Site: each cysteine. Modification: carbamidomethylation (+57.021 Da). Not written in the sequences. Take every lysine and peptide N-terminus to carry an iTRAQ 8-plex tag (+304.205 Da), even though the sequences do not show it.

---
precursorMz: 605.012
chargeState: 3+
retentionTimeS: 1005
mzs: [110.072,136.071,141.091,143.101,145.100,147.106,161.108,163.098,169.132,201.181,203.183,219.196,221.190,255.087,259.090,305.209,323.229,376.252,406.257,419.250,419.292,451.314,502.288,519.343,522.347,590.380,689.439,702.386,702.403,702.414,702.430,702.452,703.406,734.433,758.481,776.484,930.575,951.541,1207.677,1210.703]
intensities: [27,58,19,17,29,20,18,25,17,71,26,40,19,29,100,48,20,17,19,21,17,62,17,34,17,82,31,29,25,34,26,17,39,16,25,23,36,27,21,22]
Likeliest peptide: TLAVSATYPD(-18.01)GK, 80%
Peak identities: 590.380 [b3] | 451.314 [y1] | 305.209 [cleaved tag] | 930.575 [b7-18] | 519.343 [b2] | 702.414 [y4] | 689.439 [b4] | 758.481 [b5-18] | 776.484 [b5] | 406.257 [b1]

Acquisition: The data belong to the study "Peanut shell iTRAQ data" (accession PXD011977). Source organism: Arachis hypogaea. Recorded for this sample: run type: fraction series; material: shell; extract: high-pH reversed-phase peptide fraction; itraq channels: mixed treatment conditions. Enzyme: trypsin. The instrument in this experiment was TripleTOF 5600.